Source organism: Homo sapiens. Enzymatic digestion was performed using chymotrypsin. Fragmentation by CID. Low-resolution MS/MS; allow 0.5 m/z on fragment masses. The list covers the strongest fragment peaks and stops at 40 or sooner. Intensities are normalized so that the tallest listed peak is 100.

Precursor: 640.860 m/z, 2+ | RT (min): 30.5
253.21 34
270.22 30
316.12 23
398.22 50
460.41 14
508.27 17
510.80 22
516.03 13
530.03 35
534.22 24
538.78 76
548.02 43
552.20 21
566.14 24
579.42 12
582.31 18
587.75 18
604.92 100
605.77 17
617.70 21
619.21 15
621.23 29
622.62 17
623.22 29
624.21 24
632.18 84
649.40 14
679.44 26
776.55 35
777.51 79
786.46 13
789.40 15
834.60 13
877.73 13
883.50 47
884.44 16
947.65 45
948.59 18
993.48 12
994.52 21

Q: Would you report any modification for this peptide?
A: No reportable modification.

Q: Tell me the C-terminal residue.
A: Tryptophan, symbol W.

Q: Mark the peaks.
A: 786.46 y(7) | 883.50 y(8) | 270.22 b(2) | 398.22 b(3) | 649.40 b(6) | 777.51 b(7) | 834.60 b(8) | 947.65 b(9) | 538.78 b(10)^2 | 316.12 y(2)-H2O | 994.52 y(9)-NH3 | 253.21 b(2)-NH3 | 632.18 parent-H2O^2 | 884.44 y(8) 13C | 948.59 b(9) 13C

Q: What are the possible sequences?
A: IRQPPGKGLEW
Estimated probability: 99%

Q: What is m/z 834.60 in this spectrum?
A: The signal at m/z 834.60 is annotated b(8): the first 8 residues (IRQPPGKG), charge 1+.

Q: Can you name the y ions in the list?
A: y7 and y8.

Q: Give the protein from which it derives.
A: Immunoglobulin heavy variable 4-28 (IGHV4-28, A0A0C4DH34), residues 57 to 67 (other genes whose proteins hold it: 8).

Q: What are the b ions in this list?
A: b2, b3, b6, b7, b8, b9 and b10.